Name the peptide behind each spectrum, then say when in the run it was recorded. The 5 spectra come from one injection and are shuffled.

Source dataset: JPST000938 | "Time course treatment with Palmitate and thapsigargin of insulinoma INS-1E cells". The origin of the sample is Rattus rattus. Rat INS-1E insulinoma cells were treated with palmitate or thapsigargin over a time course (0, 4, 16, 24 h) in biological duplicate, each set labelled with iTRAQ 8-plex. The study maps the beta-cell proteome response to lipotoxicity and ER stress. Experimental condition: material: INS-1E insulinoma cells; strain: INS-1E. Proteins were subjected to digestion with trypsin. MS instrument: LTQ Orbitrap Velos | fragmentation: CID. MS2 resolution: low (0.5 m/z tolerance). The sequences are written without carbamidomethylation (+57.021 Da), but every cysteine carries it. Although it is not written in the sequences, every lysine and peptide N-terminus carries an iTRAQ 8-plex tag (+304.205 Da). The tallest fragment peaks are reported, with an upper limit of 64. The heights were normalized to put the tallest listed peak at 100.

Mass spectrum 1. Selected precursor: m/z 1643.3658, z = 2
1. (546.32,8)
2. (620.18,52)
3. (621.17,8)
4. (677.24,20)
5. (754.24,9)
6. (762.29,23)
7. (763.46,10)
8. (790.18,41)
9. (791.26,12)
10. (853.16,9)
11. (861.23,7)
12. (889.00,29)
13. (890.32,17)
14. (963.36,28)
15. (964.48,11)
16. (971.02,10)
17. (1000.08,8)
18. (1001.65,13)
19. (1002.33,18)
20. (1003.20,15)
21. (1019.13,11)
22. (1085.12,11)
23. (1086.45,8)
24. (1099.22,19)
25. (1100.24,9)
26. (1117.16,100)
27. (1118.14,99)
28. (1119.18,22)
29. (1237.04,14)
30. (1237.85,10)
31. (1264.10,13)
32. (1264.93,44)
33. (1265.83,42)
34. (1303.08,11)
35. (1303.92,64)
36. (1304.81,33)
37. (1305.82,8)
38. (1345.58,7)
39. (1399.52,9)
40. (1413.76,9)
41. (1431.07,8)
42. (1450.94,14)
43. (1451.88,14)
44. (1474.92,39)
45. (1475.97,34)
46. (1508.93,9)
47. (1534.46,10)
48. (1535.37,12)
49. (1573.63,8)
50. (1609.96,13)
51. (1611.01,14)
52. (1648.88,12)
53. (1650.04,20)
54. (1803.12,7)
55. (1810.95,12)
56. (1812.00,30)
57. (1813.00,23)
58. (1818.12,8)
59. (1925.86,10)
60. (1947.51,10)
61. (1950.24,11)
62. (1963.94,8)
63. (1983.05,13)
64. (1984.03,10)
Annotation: y5 (963.36); y11 (1648.88); y12 +Y (1812.00); y15(2+) +FPL (1085.12); b3 +AED (620.18); b4 +G (677.24); b5 +I (790.18); b7 +VL (1002.33); b8 +D (1117.16); b11 +FPL (1474.92); b15 (1983.05); a5 (762.29); a6 (861.23); b20(2+) or y8 (1303.92); b3 iso1 (621.17); b5 iso1 (791.26); y5 iso1 (964.48); b11 iso1 (1475.97); y12 iso1 (1813.00); b15 iso1 (1984.03)
Possible peptides:
  AEDGIVLDFPLYPTFPQDFHEVK | firm, 99%
Recorded at 62.4 min

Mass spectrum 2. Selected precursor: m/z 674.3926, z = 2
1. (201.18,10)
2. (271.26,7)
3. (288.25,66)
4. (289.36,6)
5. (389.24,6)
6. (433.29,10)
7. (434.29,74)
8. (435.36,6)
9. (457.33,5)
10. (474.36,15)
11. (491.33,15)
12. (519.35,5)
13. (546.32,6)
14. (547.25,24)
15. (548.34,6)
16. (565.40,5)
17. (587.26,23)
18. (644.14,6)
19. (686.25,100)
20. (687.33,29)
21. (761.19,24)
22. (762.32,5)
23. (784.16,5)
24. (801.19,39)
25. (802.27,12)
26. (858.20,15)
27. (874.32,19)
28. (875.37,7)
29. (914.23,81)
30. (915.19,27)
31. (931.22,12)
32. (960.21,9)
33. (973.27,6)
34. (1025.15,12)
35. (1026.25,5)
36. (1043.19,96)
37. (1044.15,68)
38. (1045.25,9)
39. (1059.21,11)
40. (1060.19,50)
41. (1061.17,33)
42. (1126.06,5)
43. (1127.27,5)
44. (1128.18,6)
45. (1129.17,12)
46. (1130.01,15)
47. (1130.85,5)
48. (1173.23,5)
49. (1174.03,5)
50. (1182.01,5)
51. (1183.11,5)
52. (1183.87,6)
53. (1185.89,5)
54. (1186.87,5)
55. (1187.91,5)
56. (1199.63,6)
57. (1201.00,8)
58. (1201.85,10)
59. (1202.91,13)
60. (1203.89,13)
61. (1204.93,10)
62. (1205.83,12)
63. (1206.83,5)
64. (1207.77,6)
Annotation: y2 +LR (288.25); y5 +LGE (587.26); y6 +V (686.25); y7 +D (801.19); y8 +L (914.23); b1 +E (434.29); b2 +L (547.25); b4 +DV (761.19); b5 +L (874.32); b6 +G (931.22); b7 +E (1060.19); y7-NH3 (784.16); b3-H2O (644.14); a2 (519.35); b1 iso1 (435.36); b2 iso1 (548.34); y6 iso1 (687.33); b4 iso1 (762.32); y7 iso1 (802.27); b5 iso1 (875.37); y8 iso1 (915.19); b7 iso1 (1061.17)
Possible peptides:
  ELDVLGELR | firm, 99%
Recorded at 54.0 min

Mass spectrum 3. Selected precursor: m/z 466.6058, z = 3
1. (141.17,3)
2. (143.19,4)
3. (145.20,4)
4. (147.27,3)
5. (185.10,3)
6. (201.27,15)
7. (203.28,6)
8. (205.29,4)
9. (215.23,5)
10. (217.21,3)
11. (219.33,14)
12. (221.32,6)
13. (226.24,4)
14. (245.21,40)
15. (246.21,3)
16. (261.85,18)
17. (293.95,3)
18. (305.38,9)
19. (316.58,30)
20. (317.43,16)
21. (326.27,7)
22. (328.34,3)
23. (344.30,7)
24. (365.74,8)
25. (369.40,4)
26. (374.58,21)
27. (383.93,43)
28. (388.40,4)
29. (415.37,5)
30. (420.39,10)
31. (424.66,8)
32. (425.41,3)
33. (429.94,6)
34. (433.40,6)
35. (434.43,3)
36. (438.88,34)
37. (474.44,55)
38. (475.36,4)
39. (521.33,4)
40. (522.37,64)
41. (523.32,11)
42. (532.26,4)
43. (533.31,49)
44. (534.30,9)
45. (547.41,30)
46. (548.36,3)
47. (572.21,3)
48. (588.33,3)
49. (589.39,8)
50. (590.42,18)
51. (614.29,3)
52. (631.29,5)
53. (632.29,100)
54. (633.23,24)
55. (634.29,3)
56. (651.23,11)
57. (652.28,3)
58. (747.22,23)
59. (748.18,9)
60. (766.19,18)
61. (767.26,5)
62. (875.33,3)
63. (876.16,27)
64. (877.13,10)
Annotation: y2 +AK (522.37); y2(2+) (261.85); y3 +E (651.23); y4 +D (766.19); y4(2+) (383.93); b2 +DL (533.31); b3 +V (632.29); b4 +D (747.22); b5 +E (876.16); b5(2+) (438.88); b6(2+) +A (474.44); b3-H2O (614.29); b4(2+) or y4-H2O(2+) (374.58); y5-NH3(2+) or y5-H2O(2+) (424.66); y2 iso1 (523.32); b2 iso1 (534.30); b3 iso1 (633.23); y3 iso1 (652.28); b4 iso1 (748.18); y4 iso1 (767.26); b5 iso1 (877.13)
Possible peptides:
  DLVDEAK | firm, 99%
Recorded at 33.4 min

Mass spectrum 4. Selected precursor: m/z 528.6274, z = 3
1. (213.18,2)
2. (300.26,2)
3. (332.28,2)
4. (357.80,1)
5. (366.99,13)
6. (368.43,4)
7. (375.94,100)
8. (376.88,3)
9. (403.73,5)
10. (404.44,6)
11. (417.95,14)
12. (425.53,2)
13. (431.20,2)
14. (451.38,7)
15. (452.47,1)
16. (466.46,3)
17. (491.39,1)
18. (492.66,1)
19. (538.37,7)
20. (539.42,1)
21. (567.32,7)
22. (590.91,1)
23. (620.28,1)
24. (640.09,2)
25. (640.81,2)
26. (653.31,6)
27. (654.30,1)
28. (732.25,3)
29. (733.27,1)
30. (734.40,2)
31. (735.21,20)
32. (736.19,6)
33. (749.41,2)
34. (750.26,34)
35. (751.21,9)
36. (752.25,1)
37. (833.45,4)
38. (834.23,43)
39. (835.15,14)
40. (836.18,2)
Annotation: y1 +K (451.38); y2 +S (538.37); y3 +D (653.31); y4 +P (750.26); y4(2+) (375.94); y5(2+) +V (425.53); b4 (735.21); b4(2+) (368.43); b5 +V (834.23); b5(2+) (417.95); b6(2+) +P (466.46); b8(2+) +DS (567.32); y4-H2O(2+) or y4-NH3(2+) (366.99); y1 iso1 (452.47); y2 iso1 (539.42); y3 iso1 (654.30); b4 iso1 (736.19); y4 iso1 (751.21); b5 iso1 (835.15)
Possible peptides:
  VSEDVPDSK | firm, 99%
Recorded at 30.2 min

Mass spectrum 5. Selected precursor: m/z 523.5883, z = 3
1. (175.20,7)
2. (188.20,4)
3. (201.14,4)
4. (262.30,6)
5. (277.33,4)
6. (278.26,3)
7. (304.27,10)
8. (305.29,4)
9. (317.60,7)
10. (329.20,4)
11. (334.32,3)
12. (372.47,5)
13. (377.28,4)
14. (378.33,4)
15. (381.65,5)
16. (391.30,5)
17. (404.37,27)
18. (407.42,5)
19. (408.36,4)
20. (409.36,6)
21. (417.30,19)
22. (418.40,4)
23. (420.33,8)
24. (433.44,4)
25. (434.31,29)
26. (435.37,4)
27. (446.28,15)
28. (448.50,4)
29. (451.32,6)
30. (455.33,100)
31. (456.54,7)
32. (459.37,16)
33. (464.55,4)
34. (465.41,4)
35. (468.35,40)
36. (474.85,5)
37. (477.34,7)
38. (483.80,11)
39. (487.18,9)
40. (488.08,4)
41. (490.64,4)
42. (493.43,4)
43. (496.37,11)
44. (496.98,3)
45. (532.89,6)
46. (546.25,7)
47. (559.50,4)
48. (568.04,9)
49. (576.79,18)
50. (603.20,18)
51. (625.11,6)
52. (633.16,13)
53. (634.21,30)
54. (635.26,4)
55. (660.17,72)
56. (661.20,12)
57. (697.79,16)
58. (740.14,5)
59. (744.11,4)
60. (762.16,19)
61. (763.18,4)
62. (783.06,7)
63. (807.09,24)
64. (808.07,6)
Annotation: y2 +ER (304.27); y3 +L (417.30); y4 +E (546.25); y5 +G (603.20); y6 +G (660.17); y7 +M[+15.9949] (807.09); y7(2+) (404.37); y8(2+) +Q (468.35); b1 +E (434.31); b3 +AE (634.21); b4 +Q (762.16); b5(2+) +M[+15.9949] (455.33); b6(2+) +G (483.80); b8(2+) +GE (576.79); b9(2+) +L (633.16); b10(2+) +E (697.79); b2-H2O (487.18); b5-H2O(2+) (446.28); y10(2+) or b8-H2O(2+) (568.04); y3 iso1 (418.40); b1 iso1 (435.37); b3 iso1 (635.26); y6 iso1 (661.20); b4 iso1 (763.18); y7 iso1 (808.07)
Possible peptides:
  EAEQM[+15.9949]GGELER | firm, 99%
Recorded at 15.6 min